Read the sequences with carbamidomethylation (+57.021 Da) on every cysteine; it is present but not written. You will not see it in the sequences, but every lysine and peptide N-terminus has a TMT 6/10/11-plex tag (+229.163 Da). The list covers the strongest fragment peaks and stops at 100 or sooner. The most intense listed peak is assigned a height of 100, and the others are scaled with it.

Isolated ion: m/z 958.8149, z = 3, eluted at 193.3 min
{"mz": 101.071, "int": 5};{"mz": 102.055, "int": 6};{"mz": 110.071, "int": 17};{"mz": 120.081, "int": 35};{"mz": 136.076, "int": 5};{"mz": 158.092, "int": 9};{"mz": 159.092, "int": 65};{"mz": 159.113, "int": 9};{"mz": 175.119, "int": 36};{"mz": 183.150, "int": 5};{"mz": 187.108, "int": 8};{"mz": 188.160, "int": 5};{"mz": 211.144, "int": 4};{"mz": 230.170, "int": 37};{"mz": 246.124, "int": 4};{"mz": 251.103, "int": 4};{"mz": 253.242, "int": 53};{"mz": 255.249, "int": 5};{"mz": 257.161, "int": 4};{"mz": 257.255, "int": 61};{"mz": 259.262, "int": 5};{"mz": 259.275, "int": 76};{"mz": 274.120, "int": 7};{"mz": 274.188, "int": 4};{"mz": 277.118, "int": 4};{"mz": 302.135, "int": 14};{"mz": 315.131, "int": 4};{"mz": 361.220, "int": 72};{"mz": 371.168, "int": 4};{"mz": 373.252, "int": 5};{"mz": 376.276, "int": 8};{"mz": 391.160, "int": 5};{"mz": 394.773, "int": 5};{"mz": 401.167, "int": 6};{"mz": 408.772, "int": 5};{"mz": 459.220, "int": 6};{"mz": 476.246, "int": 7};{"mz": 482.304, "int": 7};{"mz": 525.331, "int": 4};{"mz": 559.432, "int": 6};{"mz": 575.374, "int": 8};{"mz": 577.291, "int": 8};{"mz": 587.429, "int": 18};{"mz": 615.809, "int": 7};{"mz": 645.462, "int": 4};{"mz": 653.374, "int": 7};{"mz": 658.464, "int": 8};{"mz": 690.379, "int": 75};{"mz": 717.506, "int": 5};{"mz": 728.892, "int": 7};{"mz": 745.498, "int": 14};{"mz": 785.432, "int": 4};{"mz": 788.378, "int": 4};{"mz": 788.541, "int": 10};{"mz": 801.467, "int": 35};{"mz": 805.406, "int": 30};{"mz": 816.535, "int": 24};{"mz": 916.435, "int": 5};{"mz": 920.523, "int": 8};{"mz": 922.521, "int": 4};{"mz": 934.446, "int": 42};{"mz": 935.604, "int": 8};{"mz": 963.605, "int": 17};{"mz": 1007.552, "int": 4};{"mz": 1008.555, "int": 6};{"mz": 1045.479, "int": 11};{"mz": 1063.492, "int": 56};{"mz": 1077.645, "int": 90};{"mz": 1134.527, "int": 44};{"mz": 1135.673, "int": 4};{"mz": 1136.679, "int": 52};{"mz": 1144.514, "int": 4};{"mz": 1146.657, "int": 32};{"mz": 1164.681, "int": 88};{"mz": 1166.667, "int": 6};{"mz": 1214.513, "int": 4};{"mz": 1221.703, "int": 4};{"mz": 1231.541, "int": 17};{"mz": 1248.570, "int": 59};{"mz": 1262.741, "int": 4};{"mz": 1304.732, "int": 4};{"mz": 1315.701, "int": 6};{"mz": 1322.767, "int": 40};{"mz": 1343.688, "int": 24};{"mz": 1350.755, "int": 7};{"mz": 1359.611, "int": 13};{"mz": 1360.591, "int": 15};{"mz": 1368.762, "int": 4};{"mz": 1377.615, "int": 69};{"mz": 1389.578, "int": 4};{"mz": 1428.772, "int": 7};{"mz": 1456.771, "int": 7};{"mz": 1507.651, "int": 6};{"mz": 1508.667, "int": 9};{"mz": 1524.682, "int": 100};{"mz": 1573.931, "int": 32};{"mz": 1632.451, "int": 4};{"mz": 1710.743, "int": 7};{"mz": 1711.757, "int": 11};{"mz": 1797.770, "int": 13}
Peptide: KASAFNSWFENAEEDLTDSVR
Chance of being right: 0.99
Mods: only the fixed ones | Calculated monoisotopic mass: 2873.4237 Da | Error: -0.3 ppm | Share of listed intensity explained: 72% | Bonds covered: 20 of 20 | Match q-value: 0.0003 | Source protein: Spectrin alpha (MGAL_10B045158, A0A8B6D810) | Position in protein: 2056-2076 | Precursor neutral mass: 2873.423 Da | Order not shown by the fragments: none
Identified fragments: Imm-E 102.055; Imm-F 120.081; y1-NH3 158.092; Imm-W 159.092; internal-SV-CO 159.113; y1 175.119; internal-SV 187.108; intact tag 230.170; internal-SW-CO 246.124; y2-NH3 257.161; internal-SW 274.120; y2 274.188; internal-FE 277.118; internal-DSV 302.135; internal-ENA 315.131; y3 361.220; b3 2+ 373.252; internal-FEN 391.160; b4 2+ 408.772; y4-NH3 459.220; y4 476.246; b5 2+ 482.304; a1 559.432; y5 577.291; b1 587.429; b2 658.464; y6 690.379; a3 717.506; b3 745.498; y7-NH3 788.378; a4 788.541; y7 805.406; b4 816.535; y8-H2O 916.435; y8 934.446; a5 935.604; b5 963.605; y9-H2O 1045.479; y9 1063.492; b6 1077.645; y10 1134.527; a7 1136.679; y20 2+ 1144.514; b7-H2O 1146.657; b7 1164.681; y11-NH3 1231.541; y11 1248.570; a8 1322.767; b8 1350.755; y12-H2O 1359.611; y12-NH3 1360.591; y12 1377.615; y13-NH3 1507.651; y13-NH3 M+1 1508.667; y13 1524.682

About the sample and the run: The analysed material came from Mytilus galloprovincialis. Sample conditions: run type: fraction series; material: gills; mixed conditions: control, solvent control (acetone) and TDCPP 10 µg/L at 7 and 28 days; extract: high pH reversed-phase peptide fraction; fraction: fraction 5. The proteins had been digested by trypsin. What were the spectra measured on? LTQ Orbitrap Elite.